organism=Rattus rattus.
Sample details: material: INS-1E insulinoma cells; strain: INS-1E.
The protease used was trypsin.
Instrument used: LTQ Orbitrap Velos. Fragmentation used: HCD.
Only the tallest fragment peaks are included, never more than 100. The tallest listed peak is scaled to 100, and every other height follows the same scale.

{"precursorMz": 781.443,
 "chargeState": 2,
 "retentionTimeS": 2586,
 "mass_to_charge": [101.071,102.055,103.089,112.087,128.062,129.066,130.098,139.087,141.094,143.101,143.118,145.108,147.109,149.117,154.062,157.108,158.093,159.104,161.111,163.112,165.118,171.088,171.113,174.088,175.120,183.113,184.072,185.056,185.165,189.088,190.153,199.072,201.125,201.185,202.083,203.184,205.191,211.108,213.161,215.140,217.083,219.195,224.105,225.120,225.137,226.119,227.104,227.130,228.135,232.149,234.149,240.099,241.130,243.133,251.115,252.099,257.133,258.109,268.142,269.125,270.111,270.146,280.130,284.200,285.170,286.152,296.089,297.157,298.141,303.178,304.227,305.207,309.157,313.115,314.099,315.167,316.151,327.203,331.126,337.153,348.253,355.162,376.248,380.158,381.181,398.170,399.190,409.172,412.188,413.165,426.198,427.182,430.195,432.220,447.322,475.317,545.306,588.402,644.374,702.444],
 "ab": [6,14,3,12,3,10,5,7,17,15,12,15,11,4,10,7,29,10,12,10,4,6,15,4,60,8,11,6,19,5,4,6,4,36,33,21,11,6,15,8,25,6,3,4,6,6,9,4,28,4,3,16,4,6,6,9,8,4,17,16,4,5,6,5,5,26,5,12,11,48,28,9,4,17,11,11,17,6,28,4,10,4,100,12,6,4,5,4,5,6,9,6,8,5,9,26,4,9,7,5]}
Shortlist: {"(itraq8)-AVLNSEVLEQR": "99%"}
Modifications: an iTRAQ 8-plex tag on the N-terminus
Chemical formula: C60[13C]7H116N19[15N]O22
Intensity explained: 42%
Bonds covered: 9 of 10
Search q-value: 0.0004
From protein: Shootin-1 (Shtn1, A0MZ67)
Measured neutral mass: 1560.871 Da
Residues the ladder does not order: S5-E6
Ions assigned: 376.248 [b1]; 175.120 [y1]; 303.178 [y2]; 158.093 [y1-NH3]; 331.126 [internal NSE]; 286.152 [y2-NH3]; 475.317 [b2]; 316.151 [internal SEV]; 313.115 [internal NSE-H2O]; 102.055 [imm(E)]; 112.087 [imm(R-NH3)]; 297.157 [internal LNS-H2O]; 315.167 [internal LNS]; 298.141 [internal SEV-H2O]; 348.253 [a1]; 447.322 [a2]; 305.207 [cleaved tag]; 588.402 [b3]; 430.195 [internal NSEV]; 157.108 [y1-H2O]; 644.374 [y5]; 327.203 [internal VLN]; 101.071 [imm(Q)]; 702.444 [b4]; 432.220 [y3]; 285.170 [y2-H2O]; 545.306 [y4]